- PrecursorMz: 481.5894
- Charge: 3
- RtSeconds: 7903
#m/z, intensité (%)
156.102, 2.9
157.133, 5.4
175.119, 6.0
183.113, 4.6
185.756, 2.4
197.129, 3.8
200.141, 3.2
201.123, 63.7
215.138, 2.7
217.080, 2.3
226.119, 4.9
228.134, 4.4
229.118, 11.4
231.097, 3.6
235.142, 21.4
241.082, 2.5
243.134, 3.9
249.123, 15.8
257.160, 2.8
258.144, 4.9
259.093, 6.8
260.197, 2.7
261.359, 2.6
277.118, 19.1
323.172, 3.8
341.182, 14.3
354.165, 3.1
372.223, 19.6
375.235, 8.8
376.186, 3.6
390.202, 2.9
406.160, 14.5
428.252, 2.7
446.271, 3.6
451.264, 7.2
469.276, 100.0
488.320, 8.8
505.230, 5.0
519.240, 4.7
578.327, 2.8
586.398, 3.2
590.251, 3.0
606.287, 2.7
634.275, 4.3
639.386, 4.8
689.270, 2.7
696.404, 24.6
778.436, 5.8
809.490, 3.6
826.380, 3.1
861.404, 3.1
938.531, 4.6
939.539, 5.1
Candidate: DIFEELGGLPPQK (confident, 99%)
Calculated monoisotopic mass: 1441.7453 Da | Intensity explained: 78% | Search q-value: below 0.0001 | Protein match: Iron-sulfur cluster assembly scaffold protein IscU (iscU, O67045) | Location: 92-104
Fragment annotation: 201.123 -> a2; 215.138 -> internal EL-CO; 226.119 -> internal PQ; 228.134 -> internal LGG; 229.118 -> b2; 231.097 -> internal EE-CO; 235.142 -> y4++; 241.082 -> internal EE-H2O; 243.134 -> internal EL; 249.123 -> internal FE-CO; 257.160 -> y2-H2O; 258.144 -> y2-NH3; 259.093 -> internal EE; 277.118 -> internal FE; 323.172 -> internal PPQ; 372.223 -> y3; 376.186 -> b3; 390.202 -> internal IFE; 406.160 -> internal FEE; 451.264 -> y4-H2O; 469.276 -> y4; 505.230 -> b4; 634.275 -> b5; 639.386 -> y6; 696.404 -> y7; 809.490 -> y8; 861.404 -> b8; 938.531 -> y9; 939.539 -> y9 isotope

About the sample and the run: Species of origin: Aquifex aeolicus. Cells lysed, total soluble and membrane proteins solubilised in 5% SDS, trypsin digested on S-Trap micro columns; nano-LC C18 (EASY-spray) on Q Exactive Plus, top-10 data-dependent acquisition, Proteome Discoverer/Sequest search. The sample: strain: VF5; material: cells; medium: SME mineral medium with thiosulfate under H2/CO2; time: late exponential phase; extract: total protein extract (5% SDS), S-Trap digestion. Cleavage enzyme: trypsin. The experiment used HCD for fragmentation.